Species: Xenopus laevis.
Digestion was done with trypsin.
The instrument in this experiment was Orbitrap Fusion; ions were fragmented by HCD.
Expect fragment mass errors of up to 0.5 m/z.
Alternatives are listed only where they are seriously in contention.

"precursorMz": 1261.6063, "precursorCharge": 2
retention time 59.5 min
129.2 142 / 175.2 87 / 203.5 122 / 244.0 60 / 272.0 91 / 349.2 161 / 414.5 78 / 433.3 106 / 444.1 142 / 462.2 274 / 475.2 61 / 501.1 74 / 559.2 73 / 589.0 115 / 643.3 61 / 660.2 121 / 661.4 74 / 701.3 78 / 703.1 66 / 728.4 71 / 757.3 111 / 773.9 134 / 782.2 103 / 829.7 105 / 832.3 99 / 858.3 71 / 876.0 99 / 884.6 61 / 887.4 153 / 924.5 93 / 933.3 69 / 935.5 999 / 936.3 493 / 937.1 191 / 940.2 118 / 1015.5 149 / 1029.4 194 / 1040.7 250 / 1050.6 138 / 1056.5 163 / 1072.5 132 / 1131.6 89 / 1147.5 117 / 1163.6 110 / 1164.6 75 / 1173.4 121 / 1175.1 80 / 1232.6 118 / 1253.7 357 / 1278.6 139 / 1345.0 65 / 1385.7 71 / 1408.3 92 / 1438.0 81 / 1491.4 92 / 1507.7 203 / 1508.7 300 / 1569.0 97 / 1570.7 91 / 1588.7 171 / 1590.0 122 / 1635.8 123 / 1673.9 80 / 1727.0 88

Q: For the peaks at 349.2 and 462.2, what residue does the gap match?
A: Spacing 113.0 -> leucine or isoleucine (L/I), residue mass 113.1.

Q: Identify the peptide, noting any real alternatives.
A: TDLNSENLKGGDDLDPNYVLSSR
Match probability: 99%

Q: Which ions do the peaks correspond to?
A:
y8+	935.5
y8+ 13C	936.3
y4+	462.2
y14+	1507.7
y3+	349.2
b8+	887.4
b9+	1015.5
b4+	444.1
y11+	1278.6
y9+	1050.6
b10+	1072.5
y15+	1635.8
b6+	660.2
b7-NH3+	757.3
y10+	1163.6
b15-NH3+	1570.7
y1+	175.2
y10+ 13C	1164.6
b6-NH3+	643.3
y2-H2O+	244.0

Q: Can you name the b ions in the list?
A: b4, b6, b8, b9 and b10.